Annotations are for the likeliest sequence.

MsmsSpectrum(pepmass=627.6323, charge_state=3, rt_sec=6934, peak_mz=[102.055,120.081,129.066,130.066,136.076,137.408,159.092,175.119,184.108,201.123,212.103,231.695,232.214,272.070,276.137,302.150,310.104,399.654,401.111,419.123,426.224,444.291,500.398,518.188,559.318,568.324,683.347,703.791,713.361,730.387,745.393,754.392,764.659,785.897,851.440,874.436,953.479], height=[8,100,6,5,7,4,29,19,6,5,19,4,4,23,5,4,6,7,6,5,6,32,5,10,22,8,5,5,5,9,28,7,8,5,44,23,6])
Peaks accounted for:
m/z 175.119: y1 +R
m/z 568.324: y4 +VFF
m/z 683.347: y5 +D
m/z 754.392: y6 +A
m/z 851.440: y7 +P
m/z 426.224: y7²⁺
m/z 419.123: b3 +EC(+57.02)E
m/z 518.188: b4 +V
m/z 272.070: b2-H2O
m/z 401.111: b3-H2O
m/z 102.055: a1
m/z 201.123: int(SL)
m/z 120.081: immonium F
First choice: EC(+57.02)EVPNSLTPADVFFR (0.90)
Intensity explained: 49% | Protein match: Nuclear pore complex protein Nup133 (Nup133, Q8R0G9) | Location: 675-690 | Order not fixed by the main ion series: E1-E3, P5-T9, V13-F15
Further peaks fit a co-eluting peptide: NPPPPINFQEWDGLVR (3+), giving b2 212.103, y4 444.291, y5 559.318, b7 730.387, y7 874.436

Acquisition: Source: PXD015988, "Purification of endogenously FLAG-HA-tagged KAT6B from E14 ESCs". The sample was sourced from Mus musculus. Experimental condition: strain: E14 embryonic stem cells; material: nuclear extract; genotype: endogenous N-terminal FLAG-HA-tagged Kat6b; treatment: FLAG affinity purification, bait KAT6B; extract: anti-FLAG pull-down eluate, in-gel trypsin digest. For digestion, trypsin was used. Fragmentation by HCD; spectra measured on Orbitrap Fusion Lumos.